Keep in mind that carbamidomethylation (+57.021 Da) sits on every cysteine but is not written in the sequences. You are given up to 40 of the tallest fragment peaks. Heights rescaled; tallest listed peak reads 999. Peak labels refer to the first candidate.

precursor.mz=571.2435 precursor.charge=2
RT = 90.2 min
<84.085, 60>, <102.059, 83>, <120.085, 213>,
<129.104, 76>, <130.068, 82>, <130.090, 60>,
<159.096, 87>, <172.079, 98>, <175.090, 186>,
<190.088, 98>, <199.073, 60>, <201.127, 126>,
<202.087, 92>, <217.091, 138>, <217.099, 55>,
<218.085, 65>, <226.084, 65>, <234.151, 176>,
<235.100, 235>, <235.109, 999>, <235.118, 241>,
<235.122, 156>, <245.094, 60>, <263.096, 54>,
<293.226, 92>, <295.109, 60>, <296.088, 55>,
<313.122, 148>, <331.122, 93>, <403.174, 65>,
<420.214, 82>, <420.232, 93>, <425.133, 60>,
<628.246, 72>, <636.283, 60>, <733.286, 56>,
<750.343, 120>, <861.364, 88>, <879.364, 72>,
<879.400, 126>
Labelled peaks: 129.104 -> y1-H2O+, 235.109 -> a2+, 245.094 -> b2-H2O+, 331.122 -> internal ENS, 420.232 -> y3+, 750.343 -> y6+, 861.364 -> y7-H2O+, 879.400 -> y7+
Proposed sequence: DFENSEWSK
Match probability: 90%
Modifications: none
Elemental formula: C50H68N12O19
Theoretical neutral mass: 1140.4724 Da
Mass error: +0.1 ppm
Backbone bonds with an ion: 3 of 8
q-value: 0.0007
Protein's organism: Helicobacter pylori
Neutral mass: 1140.472 Da

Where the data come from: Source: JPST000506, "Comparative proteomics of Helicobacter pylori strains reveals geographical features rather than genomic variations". Sample details: organism: Helicobacter pylori. Proteins were cut into peptides with trypsin.